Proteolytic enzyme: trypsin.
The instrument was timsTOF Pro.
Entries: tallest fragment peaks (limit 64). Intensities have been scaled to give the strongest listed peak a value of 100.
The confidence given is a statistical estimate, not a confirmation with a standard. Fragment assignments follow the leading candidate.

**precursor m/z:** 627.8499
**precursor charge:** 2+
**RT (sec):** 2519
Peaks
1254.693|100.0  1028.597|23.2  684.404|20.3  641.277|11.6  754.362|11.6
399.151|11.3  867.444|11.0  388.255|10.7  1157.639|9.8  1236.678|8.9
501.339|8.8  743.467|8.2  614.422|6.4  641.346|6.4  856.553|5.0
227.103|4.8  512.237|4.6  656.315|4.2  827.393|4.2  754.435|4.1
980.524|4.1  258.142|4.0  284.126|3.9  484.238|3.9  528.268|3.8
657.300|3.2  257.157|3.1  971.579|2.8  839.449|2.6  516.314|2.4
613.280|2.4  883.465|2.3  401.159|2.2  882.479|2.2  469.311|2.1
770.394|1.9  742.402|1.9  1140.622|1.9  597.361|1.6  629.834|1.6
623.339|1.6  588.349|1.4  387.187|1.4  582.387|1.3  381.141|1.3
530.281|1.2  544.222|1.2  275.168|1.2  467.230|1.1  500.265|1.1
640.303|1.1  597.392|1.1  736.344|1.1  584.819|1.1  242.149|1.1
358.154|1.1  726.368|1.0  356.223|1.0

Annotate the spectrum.
227.10	b(2)
242.15	int. LQ
258.14	y(2)-NH3
275.17	y(2)
284.13	b(3)
381.14	b(4)-H2O
388.26	y(3)
399.15	b(4)
484.24	a(5)
501.34	y(4)
512.24	b(5)
597.39	y(5)-NH3
613.28	a(6)
614.42	y(5)
641.28	b(6)
726.37	a(7)
736.34	b(7)-H2O
743.47	y(6)
754.36	b(7)
839.45	a(8)
856.55	y(7)
867.44	b(8)
971.58	y(8)
980.52	b(9)
1028.60	y(9)
1140.62	y(10)-NH3
1157.64	y(10)
1254.69	p

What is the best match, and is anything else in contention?
PEGDLEILLQK
Probability: 99%
Lower-ranked matches: nothing close

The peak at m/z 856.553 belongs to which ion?
Ion: y(7). m/z: 856.553. Corresponds to the last 7 residues (LEILLQK), charge 1+.

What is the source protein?
Beta-lactoglobulin (LGB, P02754, Bos taurus), residues 66 to 76.

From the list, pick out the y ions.
y2, y3, y4, y5, y6, y7, y8, y9 and y10.